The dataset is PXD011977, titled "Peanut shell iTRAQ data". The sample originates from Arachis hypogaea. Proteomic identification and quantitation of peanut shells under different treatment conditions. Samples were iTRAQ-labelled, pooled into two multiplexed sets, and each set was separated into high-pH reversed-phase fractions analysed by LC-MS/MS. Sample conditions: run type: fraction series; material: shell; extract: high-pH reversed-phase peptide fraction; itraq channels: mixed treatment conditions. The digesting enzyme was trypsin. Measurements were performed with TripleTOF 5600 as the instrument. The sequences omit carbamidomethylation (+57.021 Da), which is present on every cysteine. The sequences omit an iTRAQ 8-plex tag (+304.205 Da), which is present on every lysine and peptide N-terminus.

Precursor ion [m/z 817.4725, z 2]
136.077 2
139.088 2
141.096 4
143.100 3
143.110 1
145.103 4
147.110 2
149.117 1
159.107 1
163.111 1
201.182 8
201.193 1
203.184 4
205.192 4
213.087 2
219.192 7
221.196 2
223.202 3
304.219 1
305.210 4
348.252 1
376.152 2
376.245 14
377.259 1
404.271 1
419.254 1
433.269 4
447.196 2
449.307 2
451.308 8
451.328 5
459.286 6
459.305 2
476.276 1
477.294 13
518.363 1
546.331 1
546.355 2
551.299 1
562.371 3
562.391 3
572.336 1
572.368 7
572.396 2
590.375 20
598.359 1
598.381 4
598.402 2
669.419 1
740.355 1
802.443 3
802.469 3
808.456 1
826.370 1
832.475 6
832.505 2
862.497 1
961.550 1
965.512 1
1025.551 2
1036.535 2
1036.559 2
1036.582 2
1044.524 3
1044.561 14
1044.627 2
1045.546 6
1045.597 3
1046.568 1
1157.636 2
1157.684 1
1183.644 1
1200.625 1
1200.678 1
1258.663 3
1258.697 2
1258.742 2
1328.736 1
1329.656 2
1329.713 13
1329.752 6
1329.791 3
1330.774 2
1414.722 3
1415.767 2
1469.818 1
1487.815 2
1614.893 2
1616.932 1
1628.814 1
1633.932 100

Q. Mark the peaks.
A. 451.308 -> y1 +K, 598.381 -> y2 +F, 669.419 -> y3 +A, 832.475 -> y4 +Y, 1044.561 -> y6 +PD, 1157.636 -> y7 +I, 1258.697 -> y8 +T, 376.245 -> b1 +A, 477.294 -> b2 +T, 590.375 -> b3 +I, 802.469 -> b5 +PD, 965.512 -> b6 +Y, 1036.559 -> b7 +A, 1183.644 -> b8 +F, 459.286 -> b2-H2O, 572.368 -> b3-H2O, 348.252 -> a1, 449.307 -> a2, 562.391 -> a3, 808.456 -> precursor-H2O^2+, 1633.932 -> precursor, 136.077 -> imm Y, 305.210 -> cleaved tag

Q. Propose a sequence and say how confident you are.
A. ATIPDYAFK, 99%

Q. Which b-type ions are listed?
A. b1, b2, b3, b5, b6, b7 and b8.

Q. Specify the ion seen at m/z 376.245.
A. The peak at m/z 376.245 is assigned to b1, which represents the first residue (A), charge 1+.